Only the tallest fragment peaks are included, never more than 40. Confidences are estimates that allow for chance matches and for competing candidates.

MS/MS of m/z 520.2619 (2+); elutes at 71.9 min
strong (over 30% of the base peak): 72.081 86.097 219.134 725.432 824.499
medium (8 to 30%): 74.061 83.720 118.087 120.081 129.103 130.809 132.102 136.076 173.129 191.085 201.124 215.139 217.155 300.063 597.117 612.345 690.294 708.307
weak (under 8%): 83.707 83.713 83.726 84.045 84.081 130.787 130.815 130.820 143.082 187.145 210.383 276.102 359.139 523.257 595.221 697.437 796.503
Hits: {"SMM[Oxidation]QTLLTV": "toss-up", "SM[Oxidation]MQTLLTV": "long shot"}
These differ only in where the modification sits.
From protein: Melanoma-associated antigen D2 (MAGED2, Q9UNF1)
Location: 25-33
Species: Homo sapiens
Assigned peaks (best match): 118.087 [y1], 219.134 [y2], 595.221 [b5], 708.307 [b6], 201.124 [y2-H2O], 690.294 [b6-H2O], 191.085 [a2], 187.145 [internal TL-CO], 215.139 [internal TL], 276.102 [internal M[Oxidation]Q], 72.081 [immonium V], 74.061 [immonium T], 84.045 [immonium Q-NH3], 86.097 [immonium L/I]

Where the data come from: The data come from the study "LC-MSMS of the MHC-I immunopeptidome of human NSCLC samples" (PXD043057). organism=Homo sapiens. Experimental condition: material: lung tumor tissue; clinical group: non-small cell lung carcinoma; extract: MHC class I immunoprecipitation (W6/32), eluted peptides. Undigested sample; no protease applied. Instrument: orbitrap.